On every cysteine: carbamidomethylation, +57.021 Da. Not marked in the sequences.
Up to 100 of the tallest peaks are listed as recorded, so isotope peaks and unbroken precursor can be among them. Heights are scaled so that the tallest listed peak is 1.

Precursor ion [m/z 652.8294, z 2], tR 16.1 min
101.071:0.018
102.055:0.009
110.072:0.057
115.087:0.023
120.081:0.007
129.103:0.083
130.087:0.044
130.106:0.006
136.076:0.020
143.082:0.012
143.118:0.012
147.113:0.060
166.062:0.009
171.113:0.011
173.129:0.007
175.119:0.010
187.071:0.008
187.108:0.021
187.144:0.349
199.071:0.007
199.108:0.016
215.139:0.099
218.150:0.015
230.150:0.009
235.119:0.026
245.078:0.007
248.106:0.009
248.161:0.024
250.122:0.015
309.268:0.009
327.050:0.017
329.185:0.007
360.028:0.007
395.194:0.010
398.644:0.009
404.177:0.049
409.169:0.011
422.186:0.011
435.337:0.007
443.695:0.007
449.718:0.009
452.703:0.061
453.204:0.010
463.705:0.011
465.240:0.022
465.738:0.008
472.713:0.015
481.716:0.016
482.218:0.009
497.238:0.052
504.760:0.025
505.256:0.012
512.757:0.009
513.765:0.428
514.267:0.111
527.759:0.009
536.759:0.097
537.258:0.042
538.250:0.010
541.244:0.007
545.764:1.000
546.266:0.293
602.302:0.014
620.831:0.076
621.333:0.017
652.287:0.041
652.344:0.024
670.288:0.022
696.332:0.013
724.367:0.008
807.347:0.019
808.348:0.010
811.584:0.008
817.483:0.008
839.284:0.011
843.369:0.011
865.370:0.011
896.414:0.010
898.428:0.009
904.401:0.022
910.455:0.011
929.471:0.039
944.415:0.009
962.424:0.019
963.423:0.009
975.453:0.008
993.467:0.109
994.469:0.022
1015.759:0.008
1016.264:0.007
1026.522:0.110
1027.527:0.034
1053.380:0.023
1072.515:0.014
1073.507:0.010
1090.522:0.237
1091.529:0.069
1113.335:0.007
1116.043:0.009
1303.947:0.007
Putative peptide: TLPPSREEM[+15.9949]TK
How sure: confident
Close rivals: n/a
PTMs: oxidation on M9; Elemental formula: C54H93N15O20S; Explained intensity: 79%; Bond coverage: 7 of 10; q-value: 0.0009; Measured neutral mass: 1303.644 Da; Termini: one end was not made by the enzyme; Residues the ladder does not order: S5-E8
Annotated peaks:
ion	m/z
Imm-E	102.055
y1-H2O	129.103
y1-NH3	130.087
y1-H2O 13C	130.106
y1	147.113
a2	187.144
b2	215.139
y2-H2O	230.150
y2	248.161
y3	395.194
y8-CH4SO++	465.240
y8-CH4SO++ 13C	465.738
y8++	497.238
y9-CH4SO++	513.765
y9-CH4SO++ 13C	514.267
y9-H2O++	536.759
y9-H2O++ 13C	537.258
y9++	545.764
y9++ 13C	546.266
y10++	602.302
precursor-CH4SO++	620.831
precursor-CH4SO++ 13C	621.333
internal PPSREE	696.332
y7	896.414
b8	910.455
y8-CH4SO	929.471
y8-H2O	975.453
y8	993.467
y8 13C	994.469
y9-CH4SO	1026.522
y9-CH4SO 13C	1027.527
y9-H2O	1072.515
y9	1090.522
y9 13C	1091.529

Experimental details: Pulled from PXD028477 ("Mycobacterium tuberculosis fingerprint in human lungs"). Species listed for the study: Homo sapiens and Mycobacterium tuberculosis H37Rv. Sample details: material: exhaled breath condensate; extract: total protein, trypsin digest. For digestion, trypsin was used. Recorded on Q Exactive HF-X.